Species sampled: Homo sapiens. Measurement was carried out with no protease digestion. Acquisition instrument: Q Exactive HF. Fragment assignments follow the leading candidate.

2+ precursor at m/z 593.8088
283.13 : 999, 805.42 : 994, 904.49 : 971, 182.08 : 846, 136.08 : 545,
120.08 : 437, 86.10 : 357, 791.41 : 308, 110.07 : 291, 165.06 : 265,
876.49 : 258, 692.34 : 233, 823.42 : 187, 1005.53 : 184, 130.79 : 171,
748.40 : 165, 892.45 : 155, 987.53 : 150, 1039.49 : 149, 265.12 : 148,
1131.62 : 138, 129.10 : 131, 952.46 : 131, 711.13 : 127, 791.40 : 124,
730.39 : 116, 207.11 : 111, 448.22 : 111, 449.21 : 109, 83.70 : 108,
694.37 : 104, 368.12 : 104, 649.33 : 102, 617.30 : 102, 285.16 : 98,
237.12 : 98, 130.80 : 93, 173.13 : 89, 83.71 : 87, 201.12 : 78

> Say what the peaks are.
182.08 -> y1, 283.13 -> y2, 649.33 -> b6, 748.40 -> b7, 805.42 -> b8, 904.49 -> b9, 1005.53 -> b10, 265.12 -> y2-H2O, 730.39 -> b7-H2O, 987.53 -> b10-H2O, 876.49 -> a9, 173.13 -> internal-VT-CO, 201.12 -> internal-VT, 449.21 -> internal-PVHD, 86.10 -> immonium L/I, 110.07 -> immonium H, 136.08 -> immonium Y

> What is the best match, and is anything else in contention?
#1 IPVHDSVGVTY | secure, 99%

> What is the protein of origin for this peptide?
Receptor-type tyrosine-protein phosphatase zeta (PTPRZ1, P23471), residues 948 to 958.

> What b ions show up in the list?
b6, b7, b8, b9 and b10.